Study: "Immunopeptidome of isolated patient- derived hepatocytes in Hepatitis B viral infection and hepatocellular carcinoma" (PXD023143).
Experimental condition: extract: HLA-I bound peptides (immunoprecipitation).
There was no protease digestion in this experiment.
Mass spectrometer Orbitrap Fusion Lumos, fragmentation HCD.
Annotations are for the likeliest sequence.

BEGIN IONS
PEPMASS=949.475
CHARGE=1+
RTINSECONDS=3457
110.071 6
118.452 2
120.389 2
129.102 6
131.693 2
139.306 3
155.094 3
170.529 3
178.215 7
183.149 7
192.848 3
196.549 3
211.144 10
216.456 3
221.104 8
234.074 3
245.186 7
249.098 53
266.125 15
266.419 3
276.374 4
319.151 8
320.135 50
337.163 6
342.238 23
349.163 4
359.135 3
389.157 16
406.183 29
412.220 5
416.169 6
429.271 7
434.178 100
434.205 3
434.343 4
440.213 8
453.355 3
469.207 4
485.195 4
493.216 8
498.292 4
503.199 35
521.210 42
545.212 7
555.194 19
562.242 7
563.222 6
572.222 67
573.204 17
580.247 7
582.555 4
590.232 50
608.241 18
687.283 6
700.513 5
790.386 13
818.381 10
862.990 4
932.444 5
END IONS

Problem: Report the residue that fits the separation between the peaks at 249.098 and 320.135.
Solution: Subtraction gives 71.037, which matches the residue mass of alanine (A) (71.037).

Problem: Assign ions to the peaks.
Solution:
245.186 y2
342.238 y3
429.271 y4
249.098 b2
320.135 b3
434.178 b4
521.210 b5
608.241 b6
818.381 b8
498.292 y5-H2O
416.169 b4-H2O
503.199 b5-H2O
590.232 b6-H2O
687.283 b7-H2O
221.104 a2
406.183 a4
493.216 a5
580.247 a6
790.386 a8
932.444 precursor-NH3
183.149 internal PL-CO
211.144 internal PL
110.071 imm(H)

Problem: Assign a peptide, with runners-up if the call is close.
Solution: [Gln->pyro-Glu]-QHANSSPLL
Est. probability: 99%

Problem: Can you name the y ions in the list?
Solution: y2, y3 and y4.

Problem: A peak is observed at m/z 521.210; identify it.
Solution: The m/z 521.210 peak is b5, meaning the first 5 residues (QHANS), charge 1+.

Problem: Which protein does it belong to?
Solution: Roundabout homolog 4 (ROBO4, Q8WZ75), residues 652 to 660.